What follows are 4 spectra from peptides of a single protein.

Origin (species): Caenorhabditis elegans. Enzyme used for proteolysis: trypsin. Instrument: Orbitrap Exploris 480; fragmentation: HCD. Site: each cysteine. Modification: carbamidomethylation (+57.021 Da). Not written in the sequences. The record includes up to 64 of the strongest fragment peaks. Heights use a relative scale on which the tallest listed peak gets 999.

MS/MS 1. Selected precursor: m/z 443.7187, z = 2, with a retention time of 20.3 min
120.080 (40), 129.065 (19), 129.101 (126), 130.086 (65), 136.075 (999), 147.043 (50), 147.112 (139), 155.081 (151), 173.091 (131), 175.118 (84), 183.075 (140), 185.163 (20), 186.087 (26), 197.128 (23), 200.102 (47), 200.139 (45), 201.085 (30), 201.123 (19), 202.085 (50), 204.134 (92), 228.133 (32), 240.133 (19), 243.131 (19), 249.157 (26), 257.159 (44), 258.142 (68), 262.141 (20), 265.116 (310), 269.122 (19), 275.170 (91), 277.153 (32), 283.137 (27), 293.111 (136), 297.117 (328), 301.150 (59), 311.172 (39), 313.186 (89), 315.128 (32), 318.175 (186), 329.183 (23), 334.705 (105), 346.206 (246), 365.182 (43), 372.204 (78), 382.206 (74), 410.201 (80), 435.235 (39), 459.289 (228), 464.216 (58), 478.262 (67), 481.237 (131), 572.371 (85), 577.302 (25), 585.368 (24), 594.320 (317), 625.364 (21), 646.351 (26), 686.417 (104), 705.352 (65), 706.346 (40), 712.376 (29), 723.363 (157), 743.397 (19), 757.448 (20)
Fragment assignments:
ion	m/z
Y immonium	136.08
y5	594.32
a2	265.12
y3	318.18
y6	723.36
y1	147.11
b2	293.11
y4	481.24
y1-H2O	129.10
y2	204.13
y6-H2O	705.35
y1-NH3	130.09
y3-NH3	301.15
internal LY	277.15
internal LY-CO	249.16
internal EL	243.13
Candidate: YELYNGK
Posterior probability: 99%

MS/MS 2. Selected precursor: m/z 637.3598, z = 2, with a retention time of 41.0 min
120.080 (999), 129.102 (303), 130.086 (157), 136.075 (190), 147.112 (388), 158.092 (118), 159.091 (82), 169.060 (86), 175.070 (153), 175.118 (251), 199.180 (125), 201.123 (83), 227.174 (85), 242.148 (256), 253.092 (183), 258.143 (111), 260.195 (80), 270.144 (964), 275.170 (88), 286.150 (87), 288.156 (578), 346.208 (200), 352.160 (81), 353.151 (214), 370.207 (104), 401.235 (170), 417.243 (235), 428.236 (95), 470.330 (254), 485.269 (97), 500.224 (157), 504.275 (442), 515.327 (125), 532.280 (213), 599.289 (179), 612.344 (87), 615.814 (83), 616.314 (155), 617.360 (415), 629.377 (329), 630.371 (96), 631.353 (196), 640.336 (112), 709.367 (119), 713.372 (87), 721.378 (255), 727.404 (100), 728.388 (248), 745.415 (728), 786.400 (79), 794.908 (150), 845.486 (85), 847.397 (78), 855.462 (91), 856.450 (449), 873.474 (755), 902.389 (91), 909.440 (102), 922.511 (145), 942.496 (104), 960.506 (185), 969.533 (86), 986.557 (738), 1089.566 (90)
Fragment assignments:
ion	m/z
b3-H2O	270.14
y8	873.47
y9	986.56
y7	745.42
b3	288.16
y8-NH3	856.45
y5	504.28
y6	617.36
y1	147.11
y1-H2O	129.10
internal LQ	242.15
y7-NH3	728.39
y4	417.24
y3	346.21
b4	401.24
y1-NH3	130.09
b2	175.07
internal IL-CO	199.18
y2-NH3	258.14
internal LQQ	370.21
y7-H2O	727.40
y9-NH3++	485.27
y8-H2O++	428.24
y8-H2O	855.46
y2	275.17
y9-NH3	969.53
internal IL	227.17
internal SI	201.12
Candidate: SSILQQLSAAQK
Posterior probability: 99%

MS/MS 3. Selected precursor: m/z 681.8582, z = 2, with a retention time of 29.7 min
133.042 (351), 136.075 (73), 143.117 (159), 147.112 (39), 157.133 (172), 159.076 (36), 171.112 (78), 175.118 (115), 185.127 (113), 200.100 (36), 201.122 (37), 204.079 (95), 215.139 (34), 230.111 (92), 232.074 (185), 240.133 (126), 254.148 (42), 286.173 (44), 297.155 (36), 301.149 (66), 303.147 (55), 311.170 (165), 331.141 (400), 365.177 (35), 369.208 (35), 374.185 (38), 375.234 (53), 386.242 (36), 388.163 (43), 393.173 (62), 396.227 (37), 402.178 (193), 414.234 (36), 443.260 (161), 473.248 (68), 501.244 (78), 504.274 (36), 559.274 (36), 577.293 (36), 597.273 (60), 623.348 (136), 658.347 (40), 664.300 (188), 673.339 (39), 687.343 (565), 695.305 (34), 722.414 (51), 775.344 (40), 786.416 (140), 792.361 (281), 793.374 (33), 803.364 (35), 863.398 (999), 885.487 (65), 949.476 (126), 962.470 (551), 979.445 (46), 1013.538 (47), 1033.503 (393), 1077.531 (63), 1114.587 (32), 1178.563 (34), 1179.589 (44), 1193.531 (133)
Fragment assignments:
ion	m/z
y6	687.34
a2	157.13
y4	443.26
y7	786.42
y6-CH4SO	623.35
y8	949.48
b2	185.13
internal TGA	230.11
Y immonium	136.08
y10	1077.53
internal TGAY	393.17
y7-CH4SO	722.41
y10-CH4SO	1013.54
b3	286.17
b7-H2O	658.35
y1	147.11
p-NH3++	673.34
b5-H2O	396.23
internal PAQ	297.16
b6	577.29
b5	414.23
y11-CH4SO	1114.59
Candidate: ALTGAYVPM(ox)PAQK
Posterior probability: 99%

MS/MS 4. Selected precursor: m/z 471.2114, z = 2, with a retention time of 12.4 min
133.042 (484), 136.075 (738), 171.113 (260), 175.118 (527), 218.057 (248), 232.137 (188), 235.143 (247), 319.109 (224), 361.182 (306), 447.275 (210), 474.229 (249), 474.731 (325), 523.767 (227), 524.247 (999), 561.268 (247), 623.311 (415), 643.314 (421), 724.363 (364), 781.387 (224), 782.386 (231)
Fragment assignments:
ion	m/z
y4	524.25
Y immonium	136.08
y1	175.12
a1	133.04
y5	623.31
y6	724.36
y3	361.18
b2	218.06
b3	319.11
y7	781.39
Candidate: CGTVYADR
Posterior probability: 99%

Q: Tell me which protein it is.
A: 5'-3' exoribonuclease 1 (xrn-1, Q9BHK7).